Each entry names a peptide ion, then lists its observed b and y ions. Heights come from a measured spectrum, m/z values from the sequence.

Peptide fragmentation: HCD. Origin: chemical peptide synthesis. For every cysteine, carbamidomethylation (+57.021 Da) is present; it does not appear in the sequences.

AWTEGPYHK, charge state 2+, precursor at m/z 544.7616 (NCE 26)
147.113	17	y1
258.124	50	b2
284.172	4	y2
359.171	9	b3
416.203	13	y7²⁺
509.243	13	y8²⁺
601.309	28	y5
730.352	26	y6
831.400	100	y7

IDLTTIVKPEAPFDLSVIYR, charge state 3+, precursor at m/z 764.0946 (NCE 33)
175.119	12	y1
229.118	60	b2
338.182	8	y2
342.202	22	b3
443.250	10	b4
451.266	20	y3
544.298	10	b5
550.335	17	y4
555.303	28	y9²⁺
590.822	5	y10²⁺
637.367	48	y5
657.382	4	b6
703.869	22	y12²⁺
713.403	3	b13²⁺
750.451	42	y6
756.450	3	b7
767.917	36	y13²⁺
817.451	8	y14²⁺
865.478	42	y7
873.993	8	y15²⁺
924.517	18	y16²⁺
975.041	17	y17²⁺
1012.546	23	y8
1031.583	14	y18²⁺
1089.096	9	y19²⁺
1109.599	44	y9
1180.636	11	y10
1181.678	20	b11
1309.679	6	y11
1406.731	100	y12
1534.826	7	y13
1633.895	3	y14

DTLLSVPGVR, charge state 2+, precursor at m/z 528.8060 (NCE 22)
175.119	1	y1
217.082	13	b2
274.187	1	y2
330.166	45	b3
331.209	1	y3
364.227	1	y7²⁺
420.769	13	y8²⁺
428.262	50	y4
443.250	23	b4
471.293	1	y9²⁺
527.330	22	y5
530.282	7	b5
614.362	100	y6
629.350	2	b6
727.446	45	y7
840.530	9	y8

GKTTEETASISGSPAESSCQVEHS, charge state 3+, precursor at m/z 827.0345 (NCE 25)
186.124	2	b2
243.109	4	y2
372.151	4	y3
471.220	4	y4
517.262	3	b5
615.756	100	y11²⁺
625.299	14	b13²⁺
659.272	13	y12²⁺
687.783	3	y13²⁺
709.344	4	b15²⁺
731.299	10	y14²⁺
747.352	3	b7
759.309	12	y6
773.865	4	b16²⁺
787.841	3	y15²⁺
817.381	10	b17²⁺
818.389	20	b8
831.357	3	y16²⁺
846.341	14	y7
905.421	7	b9
933.373	30	y8
1018.505	14	b10
1062.416	13	y9
1105.537	4	b11
1133.453	12	y10
1162.559	8	b12
1230.505	44	y11
1249.591	35	b13
1374.559	4	y13
1461.591	3	y14

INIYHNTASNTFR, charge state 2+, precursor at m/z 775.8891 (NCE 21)
175.119	25	y1
228.134	59	b2
341.218	63	b3
524.252	72	y9²⁺
605.784	96	y10²⁺
624.310	26	y5
641.341	43	b5
662.326	64	y11²⁺
695.347	20	y6
719.347	42	y12²⁺
755.383	26	b6
796.395	37	y7
856.431	15	b7
910.438	84	y8
1047.497	100	y9
1210.560	62	y10

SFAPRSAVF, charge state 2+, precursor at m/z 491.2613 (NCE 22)
166.086	89	y1
235.108	83	b2
265.155	12	y2
306.145	37	b3
336.192	1	y3
338.692	5	y6²⁺
359.188	9	b7²⁺
374.211	16	y7²⁺
408.722	16	b8²⁺
447.745	4	y8²⁺
559.299	2	b5
579.325	2	y5
646.331	1	b6
676.378	97	y6
717.368	27	b7
747.415	100	y7
816.436	83	b8
894.483	1	y8

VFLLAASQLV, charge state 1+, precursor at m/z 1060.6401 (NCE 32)
118.086	3	y1
231.170	6	y2
247.144	99	b2
360.228	100	b3
473.312	21	b4
544.349	26	b5
615.386	17	b6
702.419	2	b7
830.477	2	b8
943.561	3	b9

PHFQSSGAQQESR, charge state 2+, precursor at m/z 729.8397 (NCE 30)
235.119	100	b2
262.151	4	y2
382.187	14	b3
510.246	4	b4
681.313	57	y12²⁺
775.369	6	y7
862.401	11	y8
949.433	31	y9
1077.492	45	y10
1224.560	83	y11